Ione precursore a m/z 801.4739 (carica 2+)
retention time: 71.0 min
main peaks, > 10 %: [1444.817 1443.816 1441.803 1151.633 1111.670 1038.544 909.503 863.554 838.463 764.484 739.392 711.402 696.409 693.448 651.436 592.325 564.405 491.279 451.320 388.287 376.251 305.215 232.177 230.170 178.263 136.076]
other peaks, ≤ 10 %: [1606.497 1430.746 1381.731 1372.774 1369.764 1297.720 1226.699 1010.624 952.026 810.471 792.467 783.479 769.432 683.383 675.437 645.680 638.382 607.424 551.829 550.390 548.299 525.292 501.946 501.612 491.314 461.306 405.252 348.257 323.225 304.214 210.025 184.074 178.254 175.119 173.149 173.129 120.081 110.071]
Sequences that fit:
1) (+304.21)-AN(+0.98)TFVAELK(+304.21) (prob. 0.99)
PTMs: a TMTpro tag on the N-terminus, deamidation on N2 and a TMTpro tag on K9
Formula: C61[13C]14H122N12[15N]4O21
Theoretical neutral mass: 1600.9322 Da
Mass error: +0.7 ppm
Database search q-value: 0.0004
Observed mass: 1600.933 Da
Order not fixed by the main ion series: none
Peaks accounted for: 120.081 [imm(F)]; 305.215 [whole tag]; 348.257 [a1]; 376.251 [b1]; 451.320 [y1]; 491.279 [b2]; 564.405 [y2]; 592.325 [b3]; 675.437 [y3-H2O]; 693.448 [y3]; 711.402 [a4]; 739.392 [b4]; 764.484 [y4]; 792.467 [p-H2O++]; 810.471 [a5]; 838.463 [b5]; 863.554 [y5]; 909.503 [b6]; 1010.624 [y6]; 1038.544 [b7]; 1111.670 [y7]; 1151.633 [b8]; 1226.699 [y8]

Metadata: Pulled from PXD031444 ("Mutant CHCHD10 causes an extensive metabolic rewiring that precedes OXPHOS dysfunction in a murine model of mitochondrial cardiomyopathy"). The origin of the sample is Mus musculus. Sample details: material: heart. The protease used was trypsin. Acquisition details: instrument Orbitrap Fusion Lumos, fragmentation HCD.